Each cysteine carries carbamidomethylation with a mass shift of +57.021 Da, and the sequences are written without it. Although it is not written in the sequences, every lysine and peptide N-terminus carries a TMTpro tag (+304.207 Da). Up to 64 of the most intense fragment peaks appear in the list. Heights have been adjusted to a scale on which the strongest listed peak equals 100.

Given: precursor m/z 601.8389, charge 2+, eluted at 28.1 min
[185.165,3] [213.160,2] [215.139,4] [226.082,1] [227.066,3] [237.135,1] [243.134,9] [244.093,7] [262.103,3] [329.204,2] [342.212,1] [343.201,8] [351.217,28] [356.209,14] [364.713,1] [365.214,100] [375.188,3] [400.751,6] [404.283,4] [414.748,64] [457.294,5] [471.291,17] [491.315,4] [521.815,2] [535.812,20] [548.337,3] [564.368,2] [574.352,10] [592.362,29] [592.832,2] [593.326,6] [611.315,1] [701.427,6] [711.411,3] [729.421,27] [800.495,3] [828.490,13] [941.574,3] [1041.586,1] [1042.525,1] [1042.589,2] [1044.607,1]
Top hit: VSTHVIEN [99%]
Mods: only the fixed ones
Calculated monoisotopic mass: 1201.6627 Da
Share of listed intensity explained: 84%
Observed mass: 1201.663 Da
Peptide ends: one end was not made by the enzyme
Matched peaks: 262.103 = y2; 375.188 = y3; 611.315 = y5; 404.283 = b1; 491.315 = b2; 592.362 = b3; 729.421 = b4; 365.214 = b4²⁺; 828.490 = b5; 414.748 = b5²⁺; 941.574 = b6; 471.291 = b6²⁺; 535.812 = b7²⁺; 244.093 = y2-H2O; 574.352 = b3-H2O; 711.411 = b4-H2O; 356.209 = b4-H2O²⁺; 564.368 = a3; 701.427 = a4; 800.495 = a5; 592.832 = precursor-H2O²⁺; 593.326 = precursor-NH3²⁺; 185.165 = int. VI-CO; 213.160 = int. VI; 215.139 = int. IE-CO; 237.135 = int. HV; 243.134 = int. IE

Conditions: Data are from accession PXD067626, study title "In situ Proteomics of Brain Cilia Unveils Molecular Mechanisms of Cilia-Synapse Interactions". Source species: Mus musculus. Conditions of this sample: extract: streptavidin-enriched biotinylated proteins; fraction: fraction 3. Digestion: trypsin. Acquired with HCD fragmentation.